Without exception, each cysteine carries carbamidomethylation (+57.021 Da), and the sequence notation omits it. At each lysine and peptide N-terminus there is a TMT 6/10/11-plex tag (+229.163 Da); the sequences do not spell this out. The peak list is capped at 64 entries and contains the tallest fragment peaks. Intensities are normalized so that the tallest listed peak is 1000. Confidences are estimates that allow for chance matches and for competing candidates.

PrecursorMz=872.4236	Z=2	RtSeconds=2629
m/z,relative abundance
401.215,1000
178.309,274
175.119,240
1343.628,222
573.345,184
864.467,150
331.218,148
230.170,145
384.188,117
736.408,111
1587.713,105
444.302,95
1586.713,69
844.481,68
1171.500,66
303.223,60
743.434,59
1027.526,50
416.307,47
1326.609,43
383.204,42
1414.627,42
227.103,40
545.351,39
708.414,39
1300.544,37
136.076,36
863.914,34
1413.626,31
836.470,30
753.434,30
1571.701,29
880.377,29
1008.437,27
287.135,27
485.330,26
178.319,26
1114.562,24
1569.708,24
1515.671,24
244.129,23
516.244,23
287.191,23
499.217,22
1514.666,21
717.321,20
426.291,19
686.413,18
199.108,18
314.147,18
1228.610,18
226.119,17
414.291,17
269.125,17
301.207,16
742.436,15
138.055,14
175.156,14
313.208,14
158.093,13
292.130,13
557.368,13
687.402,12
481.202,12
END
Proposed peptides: {"TIEYQYSNDPER": 0.99}
Molecular formula: C73[13C]4H115N18[15N]O27 | Calculated monoisotopic mass: 1742.8314 Da | Share of listed intensity explained: 77% | Cleavages seen: 10 of 11 | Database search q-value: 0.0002 | Order not fixed by the main ion series: P10-E11
Annotated peaks: 136.076 = imm. Y, 158.093 = y1-17, 175.119 = y1, 199.108 = internal PE-28, 227.103 = internal PE, 230.170 = tag ion, 287.135 = y2-17, 292.130 = internal YQ, 303.223 = a1, 331.218 = b1, 383.204 = y3-18, 384.188 = y3-17, 401.215 = y3, 416.307 = a2, 426.291 = b2-18, 444.302 = b2, 499.217 = y4-17, 516.244 = y4, 545.351 = a3, 573.345 = b3, 708.414 = a4, 717.321 = y6, 736.408 = b4, 836.470 = a5, 863.914 = precursor-17^2, 864.467 = b5, 880.377 = y7, 1008.437 = y8, 1027.526 = b6, 1114.562 = b7, 1171.500 = y9, 1228.610 = b8, 1300.544 = y10, 1326.609 = b9-17, 1343.628 = b9, 1413.626 = y11, 1414.627 = y11 13C

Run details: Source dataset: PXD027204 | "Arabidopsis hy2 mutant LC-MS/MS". Taxon: Arabidopsis thaliana. Experimental condition: strain: Col-4; material: seedlings; genotype: wild type; medium: half-strength Murashige and Skoog, 1% sucrose, agar; fraction: 5. Cleavage enzyme: trypsin. The spectra come from Orbitrap Fusion Lumos, and fragmentation was by HCD.